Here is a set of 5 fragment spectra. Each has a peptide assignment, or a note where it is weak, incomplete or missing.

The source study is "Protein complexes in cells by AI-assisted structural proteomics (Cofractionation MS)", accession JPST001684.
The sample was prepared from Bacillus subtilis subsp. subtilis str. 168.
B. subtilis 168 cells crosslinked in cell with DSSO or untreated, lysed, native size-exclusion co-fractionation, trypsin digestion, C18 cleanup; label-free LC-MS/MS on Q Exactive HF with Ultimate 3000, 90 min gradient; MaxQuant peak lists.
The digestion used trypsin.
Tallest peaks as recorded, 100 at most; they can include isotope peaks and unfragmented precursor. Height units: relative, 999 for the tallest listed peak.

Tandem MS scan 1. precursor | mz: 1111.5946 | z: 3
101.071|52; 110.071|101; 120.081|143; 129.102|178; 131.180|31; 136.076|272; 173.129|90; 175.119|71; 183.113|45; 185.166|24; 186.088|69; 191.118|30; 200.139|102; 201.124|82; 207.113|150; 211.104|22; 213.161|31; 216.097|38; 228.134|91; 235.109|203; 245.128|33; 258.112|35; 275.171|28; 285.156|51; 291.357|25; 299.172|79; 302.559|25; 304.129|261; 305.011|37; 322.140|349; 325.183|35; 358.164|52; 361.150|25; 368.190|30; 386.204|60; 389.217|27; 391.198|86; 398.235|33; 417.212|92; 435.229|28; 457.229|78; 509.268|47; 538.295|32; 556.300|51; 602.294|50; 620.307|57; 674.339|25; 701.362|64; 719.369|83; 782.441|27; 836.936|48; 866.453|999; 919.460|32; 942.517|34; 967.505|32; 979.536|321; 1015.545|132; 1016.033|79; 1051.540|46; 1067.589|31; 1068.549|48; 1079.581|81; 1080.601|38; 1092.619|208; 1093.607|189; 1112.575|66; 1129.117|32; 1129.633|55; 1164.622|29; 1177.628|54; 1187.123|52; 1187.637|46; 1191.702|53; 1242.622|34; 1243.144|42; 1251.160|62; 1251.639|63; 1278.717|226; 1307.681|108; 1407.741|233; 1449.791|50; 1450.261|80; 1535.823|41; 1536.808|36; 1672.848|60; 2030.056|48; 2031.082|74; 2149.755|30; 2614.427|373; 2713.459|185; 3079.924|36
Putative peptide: AYSLGQVIEDVKPFIHQESVIIPFLNGYR
Certainty: confident
Alternative assignments: nothing close
Error: +0.4 ppm
What each peak is:
imm. Q 101.071
imm. H 110.071
imm. F 120.081
imm. Y 136.076
SL-CO internal 173.129
y(1) 175.119
SL-H2O internal 183.113
VI-CO internal 185.166
GQ internal 186.088
QV-CO internal 200.139
SL internal 201.124
a(2) 207.113
VI internal 213.161
QV internal 228.134
b(2) 235.109
PF internal 245.128
GQV internal 285.156
LGQ internal 299.172
b(3)-H2O 304.129
b(3) 322.140
SLGQ internal 386.204
b(4)-H2O 417.212
b(4) 435.229
VIED internal 457.229
y(9)-NH3^2 538.295
b(6)-H2O 602.294
b(6) 620.307
b(7)-H2O 701.362
b(7) 719.369
y(14)^2 836.936
y(7) 866.453
y(8) 979.536
y(17)^2 1015.545
y(18)^2 1079.581
y(9) 1092.619
y(19)^2 1129.117
b(21)^2 1177.628
y(10) 1191.702
y(21)^2 1251.160
y(11) 1278.717
y(22)^2 1307.681
y(12) 1407.741
y(25)^2 1449.791
y(13) 1535.823
y(14) 1672.848
y(17) 2030.056
y(22) 2614.427
y(23) 2713.459

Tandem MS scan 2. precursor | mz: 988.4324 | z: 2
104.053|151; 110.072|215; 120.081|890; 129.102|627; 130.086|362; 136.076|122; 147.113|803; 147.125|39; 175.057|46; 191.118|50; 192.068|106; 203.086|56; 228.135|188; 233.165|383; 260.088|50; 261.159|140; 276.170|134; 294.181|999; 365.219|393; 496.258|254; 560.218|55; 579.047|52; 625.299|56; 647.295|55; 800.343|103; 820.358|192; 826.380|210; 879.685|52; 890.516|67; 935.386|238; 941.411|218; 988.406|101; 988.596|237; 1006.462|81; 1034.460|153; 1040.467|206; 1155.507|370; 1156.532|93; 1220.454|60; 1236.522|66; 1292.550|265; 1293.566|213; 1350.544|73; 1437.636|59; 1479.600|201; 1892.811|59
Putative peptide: KEDQKNEQNQEDNNDK
Certainty: possible
Alternative assignments: nothing close
What each peak is:
y(1)-H2O 129.102
y(1)-NH3 130.086
y(1) 147.113

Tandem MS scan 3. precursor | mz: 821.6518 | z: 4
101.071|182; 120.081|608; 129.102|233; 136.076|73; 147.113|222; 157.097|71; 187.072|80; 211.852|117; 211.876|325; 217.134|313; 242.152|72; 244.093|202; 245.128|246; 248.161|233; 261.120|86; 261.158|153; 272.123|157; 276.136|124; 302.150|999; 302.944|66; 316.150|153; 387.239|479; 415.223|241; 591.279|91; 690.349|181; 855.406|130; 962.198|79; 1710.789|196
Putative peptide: FQSDIVVGDAQPFGIPSAYGGPHC[+71.0371]GFFAVTK
Certainty: possible
Alternative assignments: nothing close
What each peak is:
imm. Q 101.071
imm. F 120.081
y(1)-H2O 129.102
imm. Y 136.076
y(1) 147.113
GDA internal 244.093
y(2) 248.161
VGD internal 272.123
b(2) 276.136
PFG internal 302.150
SDI internal 316.150
SDIV internal 415.223
b(5) 591.279
b(6) 690.349
y(16)^2 855.406

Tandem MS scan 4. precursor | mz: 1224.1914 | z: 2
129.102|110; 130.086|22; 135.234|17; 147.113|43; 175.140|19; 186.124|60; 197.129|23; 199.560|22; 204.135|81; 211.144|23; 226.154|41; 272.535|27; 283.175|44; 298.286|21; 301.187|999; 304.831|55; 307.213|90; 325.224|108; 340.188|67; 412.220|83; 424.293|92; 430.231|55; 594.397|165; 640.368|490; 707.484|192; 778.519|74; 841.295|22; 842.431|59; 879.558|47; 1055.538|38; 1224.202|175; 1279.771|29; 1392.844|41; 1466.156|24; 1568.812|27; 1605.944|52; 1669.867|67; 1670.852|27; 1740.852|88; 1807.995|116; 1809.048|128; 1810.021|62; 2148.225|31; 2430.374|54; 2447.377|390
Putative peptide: KPVVGIIATGTELLNVSDPLEPGK
Certainty: confident
Alternative assignments: nothing close
Error: -0.0 ppm
What each peak is:
y(1)-H2O 129.102
y(1)-NH3 130.086
y(1) 147.113
y(2)-H2O 186.124
PV internal 197.129
y(2) 204.135
PL internal 211.144
b(2) 226.154
y(3)-H2O 283.175
y(3) 301.187
b(3)-H2O 307.213
b(3) 325.224
PLE internal 340.188
y(4)-H2O 412.220
b(4) 424.293
y(4) 430.231
b(6) 594.397
y(6) 640.368
b(7) 707.484
b(8) 778.519
y(8) 842.431
b(9) 879.558
y(10) 1055.538
b(13) 1279.771
b(14) 1392.844
y(15) 1568.812
b(16) 1605.944
y(16) 1669.867
b(18) 1807.995
precursor 2447.377

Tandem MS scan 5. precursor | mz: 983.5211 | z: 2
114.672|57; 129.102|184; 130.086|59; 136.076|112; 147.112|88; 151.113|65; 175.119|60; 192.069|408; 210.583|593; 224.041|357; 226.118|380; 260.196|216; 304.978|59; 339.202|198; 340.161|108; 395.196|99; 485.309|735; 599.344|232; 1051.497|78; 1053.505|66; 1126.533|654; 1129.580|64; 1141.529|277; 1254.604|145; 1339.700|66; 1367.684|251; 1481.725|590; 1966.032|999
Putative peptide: EYREETGIYIINPQLK
Certainty: probable
Alternative assignments: nothing close
Error: +3.5 ppm
What each peak is:
y(1)-H2O 129.102
y(1)-NH3 130.086
imm. Y 136.076
y(1) 147.112
y(2) 260.196
PQL internal 339.202
NPQ internal 340.161
y(4) 485.309
y(5) 599.344
b(9) 1141.529
b(10) 1254.604
b(11) 1367.684
b(12) 1481.725
precursor 1966.032